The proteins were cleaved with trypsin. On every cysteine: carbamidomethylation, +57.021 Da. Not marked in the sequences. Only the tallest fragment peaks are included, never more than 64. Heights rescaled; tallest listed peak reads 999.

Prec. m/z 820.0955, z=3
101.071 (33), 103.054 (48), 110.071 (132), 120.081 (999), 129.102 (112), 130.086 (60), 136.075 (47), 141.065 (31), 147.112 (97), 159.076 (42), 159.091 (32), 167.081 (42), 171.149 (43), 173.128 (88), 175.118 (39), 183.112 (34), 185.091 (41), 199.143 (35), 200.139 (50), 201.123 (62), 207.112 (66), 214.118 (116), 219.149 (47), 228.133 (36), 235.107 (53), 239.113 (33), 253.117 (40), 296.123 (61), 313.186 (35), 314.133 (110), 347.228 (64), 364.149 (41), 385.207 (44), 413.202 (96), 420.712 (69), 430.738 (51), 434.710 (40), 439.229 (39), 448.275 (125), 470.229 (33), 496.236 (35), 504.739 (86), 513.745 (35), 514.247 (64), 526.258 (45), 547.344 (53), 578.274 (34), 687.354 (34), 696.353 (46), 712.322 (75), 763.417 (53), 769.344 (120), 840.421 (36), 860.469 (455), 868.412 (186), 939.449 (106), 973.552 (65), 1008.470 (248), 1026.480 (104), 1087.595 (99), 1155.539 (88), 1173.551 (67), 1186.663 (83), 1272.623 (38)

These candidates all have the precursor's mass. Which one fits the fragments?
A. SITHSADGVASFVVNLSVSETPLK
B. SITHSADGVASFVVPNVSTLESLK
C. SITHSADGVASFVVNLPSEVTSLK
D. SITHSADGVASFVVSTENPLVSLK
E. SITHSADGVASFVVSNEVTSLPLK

SITHSADGVASFVVNLPSEVTSLK, labeled C. Count of matched b and y ions: 19 for A, 17 for B, 23 for C, 17 for D and 16 for E.

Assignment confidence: confident, 99%
Identified fragments:
- 110.071: Imm-H
- 120.081: Imm-F
- 129.102: y1-H2O
- 130.086: y1-NH3
- 141.065: int. SA-H2O
- 147.112: y1
- 159.076: int. SA
- 167.081: int. PS-H2O
- 171.149: int. VV-CO
- 173.128: a2
- 183.112: b2-H2O
- 185.091: int. PS
- 199.143: int. VV
- 200.139: int. NL-CO
- 201.123: b2
- 207.112: int. SF-CO
- 214.118: int. VN
- 228.133: int. NL
- 235.107: int. SF
- 239.113: int. TH
- 296.123: int. PSE-H2O
- 313.186: int. VVN
- 314.133: int. PSE
- 347.228: y3
- 413.202: int. PSEV
- 430.738: y8++
- 434.710: b9++
- 439.229: b4
- 448.275: y4
- 470.229: b10++
- 504.739: b11-H2O++
- 513.745: b11++
- 514.247: int. PSEVT
- 526.258: b5
- 547.344: y5
- 578.274: b12-H2O++
- 712.322: b7
- 763.417: y7
- 769.344: b8
- 840.421: a9
- 860.469: y8
- 868.412: b9
- 939.449: b10
- 973.552: y9
- 1008.470: b11-H2O
- 1026.480: b11
- 1087.595: y10
- 1155.539: b12-H2O
- 1173.551: b12
- 1186.663: y11
- 1272.623: b13